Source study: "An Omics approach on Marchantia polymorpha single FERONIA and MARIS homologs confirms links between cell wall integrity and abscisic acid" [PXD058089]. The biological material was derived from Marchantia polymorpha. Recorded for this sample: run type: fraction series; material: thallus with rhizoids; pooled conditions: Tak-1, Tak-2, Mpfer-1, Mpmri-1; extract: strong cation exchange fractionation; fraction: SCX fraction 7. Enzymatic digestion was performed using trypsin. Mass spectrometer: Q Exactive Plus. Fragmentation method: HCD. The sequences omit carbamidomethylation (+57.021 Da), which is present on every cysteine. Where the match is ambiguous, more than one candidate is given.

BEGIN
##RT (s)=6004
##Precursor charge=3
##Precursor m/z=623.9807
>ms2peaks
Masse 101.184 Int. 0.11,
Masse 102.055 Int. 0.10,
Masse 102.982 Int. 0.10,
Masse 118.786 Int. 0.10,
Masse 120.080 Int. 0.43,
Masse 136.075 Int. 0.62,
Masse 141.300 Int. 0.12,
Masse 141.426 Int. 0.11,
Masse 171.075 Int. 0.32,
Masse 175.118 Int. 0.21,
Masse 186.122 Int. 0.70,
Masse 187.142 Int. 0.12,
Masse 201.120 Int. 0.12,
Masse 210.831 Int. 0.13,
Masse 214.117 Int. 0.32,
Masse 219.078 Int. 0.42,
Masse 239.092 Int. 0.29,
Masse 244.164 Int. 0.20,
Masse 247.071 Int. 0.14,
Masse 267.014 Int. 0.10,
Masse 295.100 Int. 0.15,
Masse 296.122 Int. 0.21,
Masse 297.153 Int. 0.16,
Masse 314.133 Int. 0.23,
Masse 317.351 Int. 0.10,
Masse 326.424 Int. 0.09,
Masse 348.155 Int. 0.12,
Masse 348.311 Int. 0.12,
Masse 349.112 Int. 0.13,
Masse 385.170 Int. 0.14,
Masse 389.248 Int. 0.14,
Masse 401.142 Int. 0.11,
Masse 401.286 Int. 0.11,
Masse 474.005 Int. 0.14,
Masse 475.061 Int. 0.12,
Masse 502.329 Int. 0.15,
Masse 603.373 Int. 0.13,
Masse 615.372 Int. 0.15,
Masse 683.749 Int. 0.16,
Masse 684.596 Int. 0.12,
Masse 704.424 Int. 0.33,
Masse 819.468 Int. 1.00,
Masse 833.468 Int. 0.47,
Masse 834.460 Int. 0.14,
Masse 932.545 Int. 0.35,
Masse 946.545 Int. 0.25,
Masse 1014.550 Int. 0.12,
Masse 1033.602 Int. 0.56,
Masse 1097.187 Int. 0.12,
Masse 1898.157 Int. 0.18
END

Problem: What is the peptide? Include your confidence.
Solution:
1. DMTDALNYLETTLLTR | confident

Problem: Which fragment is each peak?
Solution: 102.055: immonium E; 136.075: immonium Y; 175.118: y1; 186.122: y3-H2O++; 219.078: a2; 247.071: b2; 389.248: y3; 502.329: y4; 603.373: y5; 704.424: y6; 833.468: y7; 946.545: y8

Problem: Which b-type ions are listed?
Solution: b2.

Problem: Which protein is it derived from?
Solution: Glutathione transferase (AXG93_154s1420, A0A176VI84), residues 206 to 221 (not unique: other genes encoding it, 1).

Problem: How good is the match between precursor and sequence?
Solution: The computed m/z is 623.9803; the error is therefore +0.7 ppm.

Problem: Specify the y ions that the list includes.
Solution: y1, y3, y4, y5, y6, y7 and y8.